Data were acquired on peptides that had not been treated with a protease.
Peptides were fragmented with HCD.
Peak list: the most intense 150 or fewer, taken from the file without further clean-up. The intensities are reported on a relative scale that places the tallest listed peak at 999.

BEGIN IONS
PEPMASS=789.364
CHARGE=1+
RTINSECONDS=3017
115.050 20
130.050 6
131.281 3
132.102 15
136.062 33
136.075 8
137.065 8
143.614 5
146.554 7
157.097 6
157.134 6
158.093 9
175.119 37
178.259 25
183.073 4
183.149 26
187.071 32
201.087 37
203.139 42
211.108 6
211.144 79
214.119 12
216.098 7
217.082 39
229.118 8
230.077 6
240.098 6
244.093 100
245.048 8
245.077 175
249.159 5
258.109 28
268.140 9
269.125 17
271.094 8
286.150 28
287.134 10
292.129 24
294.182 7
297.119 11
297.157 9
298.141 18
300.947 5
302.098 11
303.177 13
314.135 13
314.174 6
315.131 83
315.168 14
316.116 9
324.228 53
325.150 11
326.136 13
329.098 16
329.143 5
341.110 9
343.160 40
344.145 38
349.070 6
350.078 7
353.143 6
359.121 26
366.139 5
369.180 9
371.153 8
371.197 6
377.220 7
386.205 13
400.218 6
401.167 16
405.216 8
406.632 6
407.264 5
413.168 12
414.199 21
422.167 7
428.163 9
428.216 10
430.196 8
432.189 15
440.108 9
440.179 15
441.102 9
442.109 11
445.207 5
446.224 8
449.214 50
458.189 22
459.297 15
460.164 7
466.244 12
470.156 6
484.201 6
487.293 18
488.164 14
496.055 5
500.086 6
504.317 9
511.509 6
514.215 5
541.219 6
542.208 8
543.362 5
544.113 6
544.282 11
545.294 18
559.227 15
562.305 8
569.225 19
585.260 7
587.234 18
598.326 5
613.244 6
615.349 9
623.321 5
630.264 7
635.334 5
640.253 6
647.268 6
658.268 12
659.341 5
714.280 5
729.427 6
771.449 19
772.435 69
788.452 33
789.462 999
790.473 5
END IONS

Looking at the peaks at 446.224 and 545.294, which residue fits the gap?
Between the peaks lies a gap of 99.070, matching valine (V), for which the residue mass is 99.068.

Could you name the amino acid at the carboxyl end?
Leucine or isoleucine, L/I.

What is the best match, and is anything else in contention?
DEVGGEAL
Chance of being right: 0.95

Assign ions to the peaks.
ion	m/z
y1	132.102
y2	203.139
y5	446.224
y6	545.294
b2	245.077
b3	344.145
b4	401.167
b5	458.189
b6	587.234
b7	658.268
y3-H2O	314.174
y4-H2O	371.197
y5-H2O	428.216
b5-H2O	440.179
b6-H2O	569.225
b7-H2O	640.253
a2	217.082
a5	430.196
internal VGG	214.119
internal GEA-H2O	240.098
internal GGE	244.093
internal GEA	258.109
internal GGEA	315.131
internal EVGG	343.160

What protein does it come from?
Hemoglobin subunit beta (HBB, P68871), residues 22 to 29 (shared; other genes: 2).

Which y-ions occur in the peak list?
y1, y2, y5 and y6.